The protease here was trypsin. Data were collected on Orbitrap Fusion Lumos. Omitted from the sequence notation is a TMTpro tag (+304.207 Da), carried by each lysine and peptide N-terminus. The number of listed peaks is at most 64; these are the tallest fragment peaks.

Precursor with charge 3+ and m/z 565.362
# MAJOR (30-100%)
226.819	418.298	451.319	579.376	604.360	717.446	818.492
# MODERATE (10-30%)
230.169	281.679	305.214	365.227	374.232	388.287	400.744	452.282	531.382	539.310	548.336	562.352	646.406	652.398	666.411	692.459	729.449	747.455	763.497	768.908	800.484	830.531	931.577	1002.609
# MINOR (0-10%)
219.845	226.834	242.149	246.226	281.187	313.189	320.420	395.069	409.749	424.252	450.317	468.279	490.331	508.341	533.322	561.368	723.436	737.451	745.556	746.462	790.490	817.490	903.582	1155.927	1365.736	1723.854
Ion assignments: 451.319 -> y1 | 579.376 -> y2 | 692.459 -> y3 | 763.497 -> y4 | 418.298 -> b1 | 531.382 -> b2 | 646.406 -> b3 | 747.455 -> b4 | 818.492 -> b5 | 931.577 -> b6 | 1002.609 -> b7 | 561.368 -> y2-H2O | 562.352 -> y2-NH3 | 281.679 -> y2-NH3^2 | 729.449 -> b4-H2O | 800.484 -> b5-H2O | 903.582 -> a6 | 242.149 -> int(LQ) | 313.189 -> int(ALQ) | 305.214 -> intact tag
Sequences that fit:
1) ILN[+0.9840]TALALQK (99%)
PTMs: deamidation on N3 | Elemental formula: C65[13C]14H138N14[15N]4O21 | Theoretical neutral mass: 1693.0635 Da | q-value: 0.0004 | Protein match: PhoH-like ATPase (phoH, Q6MPT0) | Stretches of unproven order: none